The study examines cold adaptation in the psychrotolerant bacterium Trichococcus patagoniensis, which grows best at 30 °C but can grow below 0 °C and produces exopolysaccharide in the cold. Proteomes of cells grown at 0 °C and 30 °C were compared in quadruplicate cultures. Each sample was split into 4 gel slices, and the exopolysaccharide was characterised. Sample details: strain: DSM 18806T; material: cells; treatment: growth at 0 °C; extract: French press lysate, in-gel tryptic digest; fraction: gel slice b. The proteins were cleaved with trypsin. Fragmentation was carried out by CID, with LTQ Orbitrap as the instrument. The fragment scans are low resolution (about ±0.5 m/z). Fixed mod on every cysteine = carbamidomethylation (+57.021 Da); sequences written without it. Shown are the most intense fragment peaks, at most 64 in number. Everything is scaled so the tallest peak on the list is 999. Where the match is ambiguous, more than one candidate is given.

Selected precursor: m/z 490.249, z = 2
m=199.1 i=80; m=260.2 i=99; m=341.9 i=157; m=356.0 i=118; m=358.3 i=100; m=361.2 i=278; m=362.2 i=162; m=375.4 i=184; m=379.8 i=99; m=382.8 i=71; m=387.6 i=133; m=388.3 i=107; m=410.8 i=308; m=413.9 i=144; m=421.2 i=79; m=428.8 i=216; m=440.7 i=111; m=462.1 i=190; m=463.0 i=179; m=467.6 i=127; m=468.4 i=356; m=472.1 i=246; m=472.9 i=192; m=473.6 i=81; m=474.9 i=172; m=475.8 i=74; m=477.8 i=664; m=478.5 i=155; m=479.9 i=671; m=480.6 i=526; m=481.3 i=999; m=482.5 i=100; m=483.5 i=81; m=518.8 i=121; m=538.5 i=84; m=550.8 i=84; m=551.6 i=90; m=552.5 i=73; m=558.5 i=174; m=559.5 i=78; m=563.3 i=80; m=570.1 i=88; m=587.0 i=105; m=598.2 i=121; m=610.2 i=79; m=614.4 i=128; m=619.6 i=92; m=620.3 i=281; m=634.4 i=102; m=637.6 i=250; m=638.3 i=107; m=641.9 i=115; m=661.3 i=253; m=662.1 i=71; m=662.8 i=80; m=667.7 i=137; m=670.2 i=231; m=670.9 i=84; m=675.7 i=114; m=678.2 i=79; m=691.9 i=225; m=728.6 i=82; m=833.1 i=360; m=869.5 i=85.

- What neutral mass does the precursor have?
  Result 978.483 Da; calc: (m/z − 1.00728) × 2.

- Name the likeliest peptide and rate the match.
  (pyro)-QTESAPVHK
Certainty: 0.95

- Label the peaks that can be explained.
  y3 at 382.8; y4 at 479.9; b3 at 341.9; b4 at 428.8; b8 at 833.1; b4-H2O at 410.8; b7-H2O at 678.2; parent-H2O^2 at 481.3

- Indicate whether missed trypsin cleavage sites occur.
  None were missed.